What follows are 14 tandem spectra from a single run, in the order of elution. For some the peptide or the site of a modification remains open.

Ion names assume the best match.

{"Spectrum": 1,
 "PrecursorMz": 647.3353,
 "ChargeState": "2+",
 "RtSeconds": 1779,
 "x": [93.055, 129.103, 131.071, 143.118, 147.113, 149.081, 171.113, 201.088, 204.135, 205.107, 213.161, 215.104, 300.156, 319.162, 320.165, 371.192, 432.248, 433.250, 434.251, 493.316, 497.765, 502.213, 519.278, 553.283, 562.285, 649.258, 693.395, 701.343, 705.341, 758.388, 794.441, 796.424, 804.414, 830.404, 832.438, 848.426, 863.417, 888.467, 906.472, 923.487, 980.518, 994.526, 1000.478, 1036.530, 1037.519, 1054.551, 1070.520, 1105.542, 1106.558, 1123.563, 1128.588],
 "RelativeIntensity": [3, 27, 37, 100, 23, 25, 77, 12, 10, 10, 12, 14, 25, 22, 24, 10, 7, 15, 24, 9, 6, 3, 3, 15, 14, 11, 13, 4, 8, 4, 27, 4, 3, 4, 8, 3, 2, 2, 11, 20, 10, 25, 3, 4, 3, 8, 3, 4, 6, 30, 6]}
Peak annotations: no assignments
Assignment: no confident match

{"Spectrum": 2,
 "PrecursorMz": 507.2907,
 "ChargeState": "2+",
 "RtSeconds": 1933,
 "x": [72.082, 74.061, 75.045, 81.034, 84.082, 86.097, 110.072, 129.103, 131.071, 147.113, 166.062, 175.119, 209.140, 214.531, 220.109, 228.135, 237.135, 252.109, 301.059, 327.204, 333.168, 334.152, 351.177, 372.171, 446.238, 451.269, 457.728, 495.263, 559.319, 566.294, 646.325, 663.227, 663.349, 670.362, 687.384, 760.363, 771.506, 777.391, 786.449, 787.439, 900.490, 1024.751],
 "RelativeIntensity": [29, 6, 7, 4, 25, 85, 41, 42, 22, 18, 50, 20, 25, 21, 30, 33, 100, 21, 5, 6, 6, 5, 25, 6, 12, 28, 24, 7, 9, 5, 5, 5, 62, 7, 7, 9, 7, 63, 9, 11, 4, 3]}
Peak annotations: 147.113: y1+ +K; 446.238: y4+ +GNQ; 559.319: y5+ +I; 687.384: y6+ +Q; 786.449: y7+ +V; 900.490: y8+ +N; 228.135: b2+ +IN; 327.204: b3+ +V; 129.103: y1-H2O+; 72.082: immonium V; 84.082: immonium K-NH3; 86.097: immonium L/I
Assignment: INVQIGNQK, 0.95
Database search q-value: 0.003

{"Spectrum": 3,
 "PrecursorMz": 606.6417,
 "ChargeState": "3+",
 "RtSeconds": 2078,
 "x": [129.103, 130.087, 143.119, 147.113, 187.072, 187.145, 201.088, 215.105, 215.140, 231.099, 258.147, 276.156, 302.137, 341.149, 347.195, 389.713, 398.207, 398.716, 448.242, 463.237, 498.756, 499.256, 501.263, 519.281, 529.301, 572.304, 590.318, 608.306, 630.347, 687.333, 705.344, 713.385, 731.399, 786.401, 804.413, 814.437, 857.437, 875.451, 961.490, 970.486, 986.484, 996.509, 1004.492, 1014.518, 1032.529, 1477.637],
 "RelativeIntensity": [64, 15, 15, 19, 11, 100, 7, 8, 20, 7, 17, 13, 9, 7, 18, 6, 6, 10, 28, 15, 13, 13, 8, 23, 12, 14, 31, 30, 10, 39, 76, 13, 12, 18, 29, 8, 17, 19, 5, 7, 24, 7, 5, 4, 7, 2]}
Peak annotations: 147.113: y1+ +K; 276.156: y2+ +E; 347.195: y3+ +A; 448.242: y4+ +T; 519.281: y5+ +A; 590.318: y6+ +A; 687.333: y7+ +D[-18.0106]; 786.401: y8+ +V; 857.437: y9+ +A; 986.484: y10+ +E; 215.140: b2+ +TL; 529.301: b5+ +KGE; 630.347: b6+ +T; 731.399: b7+ +T; 961.490: b9+ +TE; 1032.529: b10+ +A; 129.103: y1-H2O+; 130.087: y1-NH3+; 258.147: y2-H2O+; 501.263: y5-H2O+; 572.304: y6-H2O+; 713.385: b7-H2O+; 814.437: b8-H2O+; 1014.518: b10-H2O+; 187.145: a2+; 187.072: internal-GE; 201.088: internal-EA; 231.099: internal-ET; 302.137: internal-TEA; 341.149: internal-D[-18.0106]AAT
Assignment: TLKGETTTEAVD[-18.0106]AATAEK, 0.50; else TLKGETTT[-18.0106]EAVDAATAEK, 0.30; else TLKGETTTE[-18.0106]AVDAATAEK, 0.05
The fragments leave the site open.

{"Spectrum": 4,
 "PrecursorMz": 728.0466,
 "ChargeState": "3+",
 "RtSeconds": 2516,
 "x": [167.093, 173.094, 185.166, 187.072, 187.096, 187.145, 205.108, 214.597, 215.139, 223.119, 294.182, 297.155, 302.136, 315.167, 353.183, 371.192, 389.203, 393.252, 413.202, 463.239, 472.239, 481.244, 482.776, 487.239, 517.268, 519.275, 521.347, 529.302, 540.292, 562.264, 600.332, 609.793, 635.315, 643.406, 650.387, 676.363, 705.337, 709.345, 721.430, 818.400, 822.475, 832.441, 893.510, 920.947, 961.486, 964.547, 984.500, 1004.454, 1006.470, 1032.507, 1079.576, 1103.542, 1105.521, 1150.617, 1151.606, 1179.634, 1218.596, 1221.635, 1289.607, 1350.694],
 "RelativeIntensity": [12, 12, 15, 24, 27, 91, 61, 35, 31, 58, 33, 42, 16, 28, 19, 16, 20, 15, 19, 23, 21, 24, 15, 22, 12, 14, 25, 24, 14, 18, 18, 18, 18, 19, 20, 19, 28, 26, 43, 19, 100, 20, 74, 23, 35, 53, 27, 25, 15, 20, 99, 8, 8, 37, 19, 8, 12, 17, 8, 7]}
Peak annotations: 294.182: y2+ +FK; 393.252: y3+ +V; 521.347: y4+ +K; 650.387: y5+ +E; 721.430: y6+ +A; 822.475: y7+ +T; 893.510: y8+ +A; 964.547: y9+ +A; 482.776: y9++; 1079.576: y10+ +D; 540.292: y10++; 1150.617: y11+ +A; 1221.635: y12+ +A; 1350.694: y13+ +E; 984.500: y19++; 215.139: b2+ +TL; 529.302: b5+ +KGE; 832.441: b8+ +TTT; 961.486: b9+ +E; 481.244: b9++; 1032.507: b10+ +A; 1103.542: b11+ +A; 1218.596: b12+ +D; 609.793: b12++; 1289.607: b13+ +A; 472.239: b9-H2O++; 187.145: a2+; 173.094: internal-AT; 187.072: internal-GE; 297.155: internal-KGE-H2O; 302.136: internal-TEA; 315.167: internal-KGE
Assignment: TLKGETTTEAADAATAEKVFK, 0.75

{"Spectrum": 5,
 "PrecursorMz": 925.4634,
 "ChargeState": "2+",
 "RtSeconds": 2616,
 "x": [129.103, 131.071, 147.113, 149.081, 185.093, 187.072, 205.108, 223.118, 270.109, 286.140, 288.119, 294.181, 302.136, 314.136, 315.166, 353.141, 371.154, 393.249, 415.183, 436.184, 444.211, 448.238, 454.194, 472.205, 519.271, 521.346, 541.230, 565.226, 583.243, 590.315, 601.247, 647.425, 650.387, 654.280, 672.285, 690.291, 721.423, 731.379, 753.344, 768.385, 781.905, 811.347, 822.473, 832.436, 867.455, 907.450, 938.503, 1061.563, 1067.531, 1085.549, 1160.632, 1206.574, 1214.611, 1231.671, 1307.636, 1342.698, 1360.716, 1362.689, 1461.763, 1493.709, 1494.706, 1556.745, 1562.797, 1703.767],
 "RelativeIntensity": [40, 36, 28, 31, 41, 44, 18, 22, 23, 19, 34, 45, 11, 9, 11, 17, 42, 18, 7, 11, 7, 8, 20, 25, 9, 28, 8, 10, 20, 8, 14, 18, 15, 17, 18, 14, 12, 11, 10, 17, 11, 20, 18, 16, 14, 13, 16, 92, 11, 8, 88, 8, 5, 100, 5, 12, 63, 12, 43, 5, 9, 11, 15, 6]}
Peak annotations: 147.113: y1+ +K; 294.181: y2+ +F; 393.249: y3+ +V; 521.346: y4+ +K; 650.387: y5+ +E; 721.423: y6+ +A; 822.473: y7+ +T; 1061.563: y10+ +D[-18.0106]AA; 1160.632: y11+ +V; 1231.671: y12+ +A; 1360.716: y13+ +E; 1461.763: y14+ +T; 731.379: y14++; 1562.797: y15+ +T; 781.905: y15++; 832.436: y16++ +T; 187.072: b2+ +GE; 288.119: b3+ +T; 690.291: b7+; 1556.745: b16+; 129.103: y1-H2O+; 1342.698: y13-H2O+; 270.109: b3-H2O+; 371.154: b4-H2O+; 472.205: b5-H2O+; 601.247: b6-H2O+; 672.285: b7-H2O+; 302.136: internal-TEA; 315.166: internal-AATA
Assignment: GETTTEAVD[-18.0106]AATAEKVFK, 0.85
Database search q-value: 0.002

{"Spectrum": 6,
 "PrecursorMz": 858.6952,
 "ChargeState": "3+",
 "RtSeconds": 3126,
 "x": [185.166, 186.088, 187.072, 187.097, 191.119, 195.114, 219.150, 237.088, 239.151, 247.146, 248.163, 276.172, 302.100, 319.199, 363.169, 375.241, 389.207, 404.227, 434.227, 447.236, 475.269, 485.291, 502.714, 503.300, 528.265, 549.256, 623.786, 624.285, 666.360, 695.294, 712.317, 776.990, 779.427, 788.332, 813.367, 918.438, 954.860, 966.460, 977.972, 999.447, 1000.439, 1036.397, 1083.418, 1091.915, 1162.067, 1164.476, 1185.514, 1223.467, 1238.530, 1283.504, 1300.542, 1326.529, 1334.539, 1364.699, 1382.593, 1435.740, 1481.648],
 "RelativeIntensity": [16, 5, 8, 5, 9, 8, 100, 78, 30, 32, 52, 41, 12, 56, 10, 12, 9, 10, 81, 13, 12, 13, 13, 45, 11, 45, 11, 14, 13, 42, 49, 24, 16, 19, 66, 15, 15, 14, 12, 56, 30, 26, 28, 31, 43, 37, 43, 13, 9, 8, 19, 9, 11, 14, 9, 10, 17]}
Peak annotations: 248.163: y2+ +TK; 319.199: y3+ +A; 434.227: y4+ +D; 549.256: y5+ +D; 712.317: y6+ +Y; 813.367: y7+ +T; 999.447: y8+ +W; 1185.514: y10+ +GE; 1300.542: y11+ +D; 954.860: y17++; 1036.397: y18++ +Y; 1164.476: y20++ +KQ; 247.146: b2+ +VF; 375.241: b3+ +K; 503.300: b4+ +Q; 666.360: b5+ +Y; 502.714: b8++ +AND[+37.9469]; 695.294: b12++; 788.332: b14++ +GE; 1283.504: y11-NH3+; 1382.593: y12-NH3+; 1091.915: y19-NH3++; 485.291: b4-H2O+; 219.150: a2+; 186.088: internal-AN; 187.072: internal-GE; 276.172: internal-FK; 302.100: internal-DGE; 363.169: internal-QYA
Assignment: VFKQYANDNGVDGEWTYDDATK, carrying a calcium ion in place of two protons (+37.947 Da) at an undetermined site, 0.90

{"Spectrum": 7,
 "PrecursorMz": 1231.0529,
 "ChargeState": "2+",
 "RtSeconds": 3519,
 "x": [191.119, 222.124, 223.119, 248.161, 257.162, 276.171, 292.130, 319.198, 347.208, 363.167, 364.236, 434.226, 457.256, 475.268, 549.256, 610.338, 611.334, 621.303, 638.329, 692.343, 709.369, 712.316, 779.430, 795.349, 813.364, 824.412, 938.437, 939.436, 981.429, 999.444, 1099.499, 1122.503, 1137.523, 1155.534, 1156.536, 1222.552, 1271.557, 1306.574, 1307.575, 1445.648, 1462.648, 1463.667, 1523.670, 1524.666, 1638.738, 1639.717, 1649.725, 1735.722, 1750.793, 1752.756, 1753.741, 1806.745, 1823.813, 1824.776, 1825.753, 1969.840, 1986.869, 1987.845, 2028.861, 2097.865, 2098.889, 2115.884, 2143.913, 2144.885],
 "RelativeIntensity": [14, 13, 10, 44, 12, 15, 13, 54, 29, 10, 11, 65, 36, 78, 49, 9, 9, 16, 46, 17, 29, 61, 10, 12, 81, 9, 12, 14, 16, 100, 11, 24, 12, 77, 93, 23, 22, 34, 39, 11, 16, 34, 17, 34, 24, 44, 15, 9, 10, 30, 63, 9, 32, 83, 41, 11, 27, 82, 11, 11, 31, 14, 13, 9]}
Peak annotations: 248.161: y2+ +TK; 319.198: y3+ +A; 434.226: y4+ +D; 549.256: y5+ +D; 712.316: y6+ +Y; 813.364: y7+ +T; 999.444: y8+ +W; 1155.534: y10+ +GV; 1523.670: y14+; 347.208: b3+ +AFK; 475.268: b4+ +Q; 638.329: b5+ +Y; 709.369: b6+ +A; 938.437: b8+ +ND; 1306.574: b12+; 795.349: y7-H2O+; 981.429: y8-H2O+; 1137.523: y10-H2O+; 1735.722: y16-NH3+; 1806.745: y17-NH3+; 2097.865: y19-NH3+; 457.256: b4-H2O+; 621.303: b5-NH3+; 692.343: b6-NH3+; 1445.648: b14-NH3+; 191.119: a2+; 610.338: a5+; 1222.552: parent-NH3++; 257.162: internal-KQ; 276.171: internal-FK; 292.130: internal-QY; 363.167: internal-QYA; 939.436: b8+ iso1; 1156.536: y10+ iso1; 1307.575: b12+ iso1
Assignment: AFKQYANDN[-17.0265]GVDGVWTYDDATK, 0.70

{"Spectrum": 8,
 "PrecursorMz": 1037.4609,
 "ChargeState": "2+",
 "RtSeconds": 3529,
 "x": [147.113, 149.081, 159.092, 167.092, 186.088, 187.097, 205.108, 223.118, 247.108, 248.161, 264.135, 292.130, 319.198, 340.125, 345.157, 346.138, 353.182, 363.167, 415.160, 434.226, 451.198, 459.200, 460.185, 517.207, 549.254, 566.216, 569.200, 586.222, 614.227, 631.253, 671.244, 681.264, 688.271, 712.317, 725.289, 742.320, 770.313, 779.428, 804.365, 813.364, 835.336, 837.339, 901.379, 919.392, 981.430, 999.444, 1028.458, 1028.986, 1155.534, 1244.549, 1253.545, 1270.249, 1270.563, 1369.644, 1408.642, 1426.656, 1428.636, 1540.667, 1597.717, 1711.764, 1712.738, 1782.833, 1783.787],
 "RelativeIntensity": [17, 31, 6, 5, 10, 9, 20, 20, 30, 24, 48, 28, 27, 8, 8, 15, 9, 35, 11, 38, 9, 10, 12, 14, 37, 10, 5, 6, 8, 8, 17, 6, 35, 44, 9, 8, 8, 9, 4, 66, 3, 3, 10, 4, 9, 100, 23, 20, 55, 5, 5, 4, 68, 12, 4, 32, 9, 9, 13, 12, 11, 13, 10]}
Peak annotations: 147.113: y1+ +K; 248.161: y2+ +T; 319.198: y3+ +A; 434.226: y4+ +D; 549.254: y5+ +D; 712.317: y6+ +Y; 813.364: y7+ +T; 999.444: y8+ +W; 1155.534: y10+ +GV; 1270.563: y11+ +D; 1426.656: y13+ +GV; 1597.717: y15+ +GN; 1711.764: y16+ +N; 292.130: b2+ +QY; 363.167: b3+ +A; 804.365: b8+; 919.392: b9+ +D; 981.430: y8-H2O+; 1253.545: y11-NH3+; 1408.642: y13-H2O+; 345.157: b3-H2O+; 346.138: b3-NH3+; 459.200: b4-H2O+; 460.185: b4-NH3+; 517.207: b5-NH3+; 631.253: b6-NH3+; 688.271: b7-NH3+; 901.379: b9-H2O+; 264.135: a2+; 1028.458: parent-H2O++; 186.088: internal-AN; 451.198: internal-WTY; 159.092: immonium W
Assignment: QYANGNGVDGVWTYDDATK, 0.75

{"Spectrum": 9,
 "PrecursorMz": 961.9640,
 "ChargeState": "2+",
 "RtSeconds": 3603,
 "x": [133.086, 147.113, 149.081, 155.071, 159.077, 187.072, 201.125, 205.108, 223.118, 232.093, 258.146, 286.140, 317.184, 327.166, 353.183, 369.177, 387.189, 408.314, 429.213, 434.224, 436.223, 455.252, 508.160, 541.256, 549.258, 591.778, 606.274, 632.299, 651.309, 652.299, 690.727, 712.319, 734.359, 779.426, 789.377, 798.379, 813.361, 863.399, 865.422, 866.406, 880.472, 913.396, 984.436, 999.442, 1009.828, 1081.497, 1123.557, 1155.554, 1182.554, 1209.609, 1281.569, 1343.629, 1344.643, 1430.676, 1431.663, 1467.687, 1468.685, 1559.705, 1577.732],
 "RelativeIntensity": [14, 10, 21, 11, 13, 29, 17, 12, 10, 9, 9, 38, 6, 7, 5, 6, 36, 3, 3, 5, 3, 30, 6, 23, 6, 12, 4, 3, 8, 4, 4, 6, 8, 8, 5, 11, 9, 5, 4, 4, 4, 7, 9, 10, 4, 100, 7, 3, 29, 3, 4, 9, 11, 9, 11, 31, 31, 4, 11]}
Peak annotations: 147.113: y1+ +K; 606.274: y5+; 734.359: y6+ +K; 863.399: y7+ +E; 1123.557: y9+ +FL; 1343.629: y11+ +GY; 1430.676: y12+ +S; 1577.732: y13+ +F; 789.377: y13++; 232.093: b3+ +SGS; 327.166: b4-H2O+; 1344.643: y11+ iso1
Assignment: SGSIFSGYFLEKENTDK selected as M+1, 0.90
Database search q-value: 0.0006

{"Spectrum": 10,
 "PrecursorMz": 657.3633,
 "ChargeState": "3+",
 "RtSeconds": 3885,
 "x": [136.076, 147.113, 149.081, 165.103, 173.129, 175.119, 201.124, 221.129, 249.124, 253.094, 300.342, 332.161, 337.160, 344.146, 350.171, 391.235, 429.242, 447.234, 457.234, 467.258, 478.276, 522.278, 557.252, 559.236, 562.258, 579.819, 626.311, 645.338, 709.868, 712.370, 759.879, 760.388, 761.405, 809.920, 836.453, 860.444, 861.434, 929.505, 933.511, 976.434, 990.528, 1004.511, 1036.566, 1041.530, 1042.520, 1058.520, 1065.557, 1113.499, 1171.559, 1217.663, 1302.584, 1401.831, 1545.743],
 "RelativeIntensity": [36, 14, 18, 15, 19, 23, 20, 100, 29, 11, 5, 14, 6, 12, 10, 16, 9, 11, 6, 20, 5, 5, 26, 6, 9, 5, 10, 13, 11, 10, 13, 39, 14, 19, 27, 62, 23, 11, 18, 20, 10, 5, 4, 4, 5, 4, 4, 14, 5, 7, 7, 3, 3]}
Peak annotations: 147.113: y1+ +K; 626.311: y6+; 836.453: y8+ +PL; 933.511: y9+ +P; 467.258: y9++; 990.528: y10+ +G; 478.276: b4+; 1036.566: b10+
Assignment: INLHSITVTGPPLSGTFSK selected as M+1, 0.90
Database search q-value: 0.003

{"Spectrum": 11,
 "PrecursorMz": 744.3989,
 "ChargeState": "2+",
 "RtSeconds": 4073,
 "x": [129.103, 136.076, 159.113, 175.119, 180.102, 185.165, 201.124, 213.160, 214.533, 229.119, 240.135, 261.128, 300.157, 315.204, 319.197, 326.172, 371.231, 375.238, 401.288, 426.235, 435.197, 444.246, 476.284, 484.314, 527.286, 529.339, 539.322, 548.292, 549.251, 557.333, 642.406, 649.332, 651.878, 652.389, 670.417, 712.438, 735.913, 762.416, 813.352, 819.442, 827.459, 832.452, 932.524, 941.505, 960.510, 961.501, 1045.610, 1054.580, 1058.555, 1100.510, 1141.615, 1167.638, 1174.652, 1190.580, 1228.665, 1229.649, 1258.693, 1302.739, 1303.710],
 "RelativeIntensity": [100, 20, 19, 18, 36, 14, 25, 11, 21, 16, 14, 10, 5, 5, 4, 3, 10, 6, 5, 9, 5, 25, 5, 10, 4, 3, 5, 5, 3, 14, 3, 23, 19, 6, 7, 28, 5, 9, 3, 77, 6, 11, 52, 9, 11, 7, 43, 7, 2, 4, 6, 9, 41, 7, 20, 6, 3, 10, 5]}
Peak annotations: 175.119: y1+ +R; 375.238: y3+ +SL; 476.284: y4+ +T; 832.452: y7+ +EQV; 960.510: y8+ +Q; 1258.693: y11+ +ANL; 229.119: b2+ +DI; 300.157: b3+ +A; 527.286: b5+ +NL; 557.333: y5-H2O+; 201.124: a2+
Assignment: DIANLQEQVTSLR selected as M+1, 0.70

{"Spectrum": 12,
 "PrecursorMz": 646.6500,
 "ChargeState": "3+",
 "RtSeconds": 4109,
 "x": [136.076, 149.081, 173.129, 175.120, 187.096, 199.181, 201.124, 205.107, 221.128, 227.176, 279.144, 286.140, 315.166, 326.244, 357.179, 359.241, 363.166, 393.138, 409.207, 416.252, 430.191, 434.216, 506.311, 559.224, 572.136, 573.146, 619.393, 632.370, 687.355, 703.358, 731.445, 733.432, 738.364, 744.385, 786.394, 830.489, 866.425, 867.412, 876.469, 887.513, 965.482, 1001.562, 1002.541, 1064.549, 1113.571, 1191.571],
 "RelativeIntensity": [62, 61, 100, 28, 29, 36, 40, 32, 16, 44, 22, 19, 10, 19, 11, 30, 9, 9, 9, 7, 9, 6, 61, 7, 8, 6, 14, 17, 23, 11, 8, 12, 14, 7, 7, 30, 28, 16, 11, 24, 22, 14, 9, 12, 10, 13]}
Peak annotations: 175.120: y1+ +R; 359.241: y3+ +AL; 506.311: y4+ +F; 619.393: y5+ +I; 733.432: y6+ +N; 830.489: y7+ +P; 887.513: y8+ +G; 1001.562: y9+ +N; 201.124: b2+ +TV; 315.166: b3+ +N; 430.191: b4+ +D; 1113.571: y10-NH3+; 173.129: a2+; 136.076: immonium Y
Assignment: TVNDYSQENGPNIFALR, 0.99
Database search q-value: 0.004

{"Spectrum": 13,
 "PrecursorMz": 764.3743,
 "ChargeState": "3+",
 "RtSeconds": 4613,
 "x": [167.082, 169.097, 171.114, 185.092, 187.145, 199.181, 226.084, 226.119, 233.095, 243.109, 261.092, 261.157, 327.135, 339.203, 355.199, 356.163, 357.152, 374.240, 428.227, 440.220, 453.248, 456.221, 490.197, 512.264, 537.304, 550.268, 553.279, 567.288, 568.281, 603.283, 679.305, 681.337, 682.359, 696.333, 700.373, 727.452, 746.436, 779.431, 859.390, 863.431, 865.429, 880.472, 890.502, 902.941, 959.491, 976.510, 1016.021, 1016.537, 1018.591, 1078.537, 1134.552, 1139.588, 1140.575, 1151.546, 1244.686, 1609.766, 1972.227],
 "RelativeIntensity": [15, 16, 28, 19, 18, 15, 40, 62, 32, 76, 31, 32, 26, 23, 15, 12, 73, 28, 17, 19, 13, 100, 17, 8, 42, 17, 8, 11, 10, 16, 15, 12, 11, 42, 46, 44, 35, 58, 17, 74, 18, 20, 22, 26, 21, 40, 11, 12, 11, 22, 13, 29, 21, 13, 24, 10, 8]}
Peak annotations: 261.157: y2+ +NK; 374.240: y3+ +L; 537.304: y4+ +Y; 700.373: y5+ +Y; 863.431: y6+ +Y; 976.510: y7+ +I; 1139.588: y8+ +Y; 243.109: b2+ +NQ; 357.152: b3+ +N; 456.221: b4+ +V; 553.279: b5+ +P; 681.337: b6+ +Q; 1151.546: b10+; 959.491: y7-NH3+; 226.084: b2-NH3+; 428.227: a4+; 226.119: internal-PQ; 327.135: internal-YY; 339.203: internal-PQI; 440.220: internal-YIY; 453.248: internal-PQIN; 490.197: internal-YYY; 567.288: internal-PQINN; 603.283: internal-YIYY; 696.333: internal-PQINNE
Assignment: NQNVPQINNEYIYYYLNK selected as M+1, 0.90; else NQNVPQIN[+0.9840]NEYIYYYLNK, 0.05
Either deamidation, or the instrument picked a heavier isotope.
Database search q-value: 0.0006

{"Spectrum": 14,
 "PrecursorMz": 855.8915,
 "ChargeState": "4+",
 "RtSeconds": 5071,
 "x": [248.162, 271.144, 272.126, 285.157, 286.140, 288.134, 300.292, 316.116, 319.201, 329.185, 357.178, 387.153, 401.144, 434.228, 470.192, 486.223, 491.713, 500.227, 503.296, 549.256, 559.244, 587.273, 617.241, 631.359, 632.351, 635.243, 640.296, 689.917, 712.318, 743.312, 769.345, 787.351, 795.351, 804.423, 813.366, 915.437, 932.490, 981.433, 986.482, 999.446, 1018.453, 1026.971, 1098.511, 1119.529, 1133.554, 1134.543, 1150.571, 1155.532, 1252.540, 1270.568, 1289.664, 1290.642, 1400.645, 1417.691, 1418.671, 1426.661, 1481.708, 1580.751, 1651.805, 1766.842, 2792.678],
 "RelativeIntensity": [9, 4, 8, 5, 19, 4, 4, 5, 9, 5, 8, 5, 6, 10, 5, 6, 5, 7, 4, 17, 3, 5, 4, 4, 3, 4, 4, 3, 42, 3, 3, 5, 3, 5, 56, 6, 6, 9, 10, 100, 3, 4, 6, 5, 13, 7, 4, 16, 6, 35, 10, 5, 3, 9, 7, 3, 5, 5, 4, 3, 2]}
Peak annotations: no assignments
Assignment: no peptide assigned

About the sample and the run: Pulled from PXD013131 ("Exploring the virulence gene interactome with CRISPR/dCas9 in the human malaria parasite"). The sample comes from Plasmodium falciparum 3D7. The study identifies proteins associated with var virulence gene regulatory elements in Plasmodium falciparum by targeting a tagged, catalytically inactive Cas9 to var promoters or introns, cross-linking, and immunoprecipitating chromatin for label-free proteomics. A non-targeted dCas9 strain served as background control, with replicate immunoprecipitations per strain. enzyme=trypsin. These are HCD spectra acquired on Q Exactive HF-X.